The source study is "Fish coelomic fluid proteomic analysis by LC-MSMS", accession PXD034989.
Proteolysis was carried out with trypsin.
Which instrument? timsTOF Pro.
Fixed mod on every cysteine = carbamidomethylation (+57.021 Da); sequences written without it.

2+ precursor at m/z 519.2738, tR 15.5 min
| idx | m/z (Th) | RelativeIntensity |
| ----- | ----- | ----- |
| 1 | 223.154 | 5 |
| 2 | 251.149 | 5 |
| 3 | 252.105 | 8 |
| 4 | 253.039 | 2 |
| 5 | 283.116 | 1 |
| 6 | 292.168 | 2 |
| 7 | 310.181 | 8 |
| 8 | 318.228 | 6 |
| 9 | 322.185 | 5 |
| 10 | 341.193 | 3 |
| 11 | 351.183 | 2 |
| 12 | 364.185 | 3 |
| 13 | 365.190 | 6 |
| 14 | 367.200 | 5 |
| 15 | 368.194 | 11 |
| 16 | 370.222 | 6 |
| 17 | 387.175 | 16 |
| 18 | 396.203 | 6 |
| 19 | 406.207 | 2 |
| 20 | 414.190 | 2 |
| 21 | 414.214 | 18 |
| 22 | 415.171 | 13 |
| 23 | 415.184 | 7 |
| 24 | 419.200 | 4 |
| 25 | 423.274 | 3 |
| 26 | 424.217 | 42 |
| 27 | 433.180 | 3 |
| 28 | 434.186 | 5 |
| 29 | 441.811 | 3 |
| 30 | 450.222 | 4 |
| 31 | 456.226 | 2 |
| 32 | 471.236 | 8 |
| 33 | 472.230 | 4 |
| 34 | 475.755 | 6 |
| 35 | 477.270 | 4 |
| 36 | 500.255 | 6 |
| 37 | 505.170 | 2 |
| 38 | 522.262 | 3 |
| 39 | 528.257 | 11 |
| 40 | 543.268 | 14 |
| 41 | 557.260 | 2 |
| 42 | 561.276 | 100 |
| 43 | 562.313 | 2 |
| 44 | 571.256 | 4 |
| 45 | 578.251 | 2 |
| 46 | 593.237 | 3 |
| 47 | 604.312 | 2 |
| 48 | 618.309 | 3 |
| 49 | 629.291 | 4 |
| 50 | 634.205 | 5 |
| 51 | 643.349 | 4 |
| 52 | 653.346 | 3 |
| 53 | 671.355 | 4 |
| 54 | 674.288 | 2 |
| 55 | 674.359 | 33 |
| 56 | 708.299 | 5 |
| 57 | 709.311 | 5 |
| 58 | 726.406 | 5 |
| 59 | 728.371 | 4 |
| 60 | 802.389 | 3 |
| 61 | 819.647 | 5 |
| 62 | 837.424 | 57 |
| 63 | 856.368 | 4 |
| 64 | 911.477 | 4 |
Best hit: SIYIHGGYK, 99%
PTMs: none
Error: -1.1 ppm
Intensity explained: 61%
Stretches of unproven order: Y8-K9
Marked peaks:
y5 561.276
y7 837.424
y4 424.217
y6 674.359
internal YIH 414.214
internal HGGY 415.171
y2 310.181
internal YIHG 471.236
y8²⁺ 475.755
internal IHGG 365.190
internal IH-CO 223.154
internal IH 251.149
y3 367.200
b6 671.355
b7 728.371
b4 477.270
b3 364.185
b6-H2O 653.346
y4-H2O 406.207